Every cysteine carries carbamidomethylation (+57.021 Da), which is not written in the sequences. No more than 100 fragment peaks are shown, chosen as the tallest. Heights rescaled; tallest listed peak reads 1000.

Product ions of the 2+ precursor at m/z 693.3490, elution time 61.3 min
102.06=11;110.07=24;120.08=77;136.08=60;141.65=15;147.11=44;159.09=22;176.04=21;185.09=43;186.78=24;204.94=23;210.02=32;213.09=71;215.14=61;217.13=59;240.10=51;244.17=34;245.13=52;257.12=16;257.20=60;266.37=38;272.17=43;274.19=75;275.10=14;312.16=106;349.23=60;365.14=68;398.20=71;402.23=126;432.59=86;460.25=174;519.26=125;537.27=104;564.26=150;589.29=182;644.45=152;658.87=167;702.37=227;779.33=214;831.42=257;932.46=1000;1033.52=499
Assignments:
mz,ion
460.25,y4+
589.29,y5+
702.37,y6+
831.42,y7+
932.46,y8+
1033.52,y9+
240.10,b2+
537.27,b5-H2O+
215.14,int LT
102.06,Imm-E
Sequence: (pyro)-QQLTTELEGLDR
Confidence: high
Monoisotopic mass: 1384.6834 Da; Precursor error: +0.0 ppm; Share of listed intensity explained: 54%; Neutral mass: 1384.683 Da; Order not shown by the fragments: Q1-Q2, G9-R12

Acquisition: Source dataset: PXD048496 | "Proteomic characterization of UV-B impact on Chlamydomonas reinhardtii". This one is from Chlamydomonas reinhardtii. Proteins were proteolysed with trypsin. The instrument in this experiment was Q Exactive HF.